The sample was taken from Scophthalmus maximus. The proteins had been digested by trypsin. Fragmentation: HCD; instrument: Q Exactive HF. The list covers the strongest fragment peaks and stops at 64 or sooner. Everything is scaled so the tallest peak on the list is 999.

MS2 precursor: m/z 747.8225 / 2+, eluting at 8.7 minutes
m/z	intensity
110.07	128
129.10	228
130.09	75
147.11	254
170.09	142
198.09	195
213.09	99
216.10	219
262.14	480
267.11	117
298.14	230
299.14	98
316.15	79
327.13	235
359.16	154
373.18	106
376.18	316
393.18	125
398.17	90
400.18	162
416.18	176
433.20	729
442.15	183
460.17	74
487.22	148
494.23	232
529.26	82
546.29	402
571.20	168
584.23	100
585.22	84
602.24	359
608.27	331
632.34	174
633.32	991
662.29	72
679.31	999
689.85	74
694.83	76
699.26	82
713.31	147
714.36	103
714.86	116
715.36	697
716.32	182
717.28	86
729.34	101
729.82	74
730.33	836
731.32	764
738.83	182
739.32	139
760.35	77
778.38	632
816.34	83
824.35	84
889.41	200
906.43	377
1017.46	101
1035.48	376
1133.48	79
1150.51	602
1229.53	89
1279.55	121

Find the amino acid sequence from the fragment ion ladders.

Precursor m/z = 747.8225, charge = 2+, neutral mass = 1493.630 Da.

The y ions, taken from the C-terminus, build up from water plus a proton (19.018):
y1 147.11: +128.09 = K
y2 262.14: +115.03 = D
y3 393.18: +131.04 = M
y4 494.23: +101.05 = T
y5 608.27: +114.04 = N
y6 679.31: +71.04 = A
y7 778.38: +99.07 = V
y8 906.43: +128.05 = Q
y9 1035.48: +129.05 = E
y10 1150.51: +115.03 = D
y11 1279.55: +129.04 = E
MH+ exceeds the last y ion by 215.09, corresponding to a gap that fits N + T, or Q + S (order open)

From the N-terminus, the b series, with one proton (1.007) as its origin:
b 216.10: +215.09 = a gap that fits N + T, or Q + S (order open)
b 460.17: +244.07 = a gap that fits D + E, or M(+15.99) + P (order open)
b 816.34: +356.17 = a stretch of undetermined residues

Sequence with mass gaps: {215.09}EDEQVANTMDK.

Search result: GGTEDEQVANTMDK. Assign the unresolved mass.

The gap of 215.09 is GGT, calculated 215.091.
Peptide mass: 1493.630 Da (calculated).

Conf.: near certain
Identified fragments: 129.10 (y1-H2O), 130.09 (y1-NH3), 147.11 (y1), 198.09 (b3-H2O), 216.10 (b3), 262.14 (y2), 327.13 (b4-H2O), 393.18 (y3), 442.15 (b5-H2O), 460.17 (b5), 494.23 (y4), 571.20 (b6-H2O), 608.27 (y5), 679.31 (y6), 699.26 (b7-H2O), 778.38 (y7), 816.34 (b8), 889.41 (y8-NH3), 906.43 (y8), 1017.46 (y9-H2O), 1035.48 (y9), 1133.48 (y10-NH3), 1150.51 (y10), 1279.55 (y11)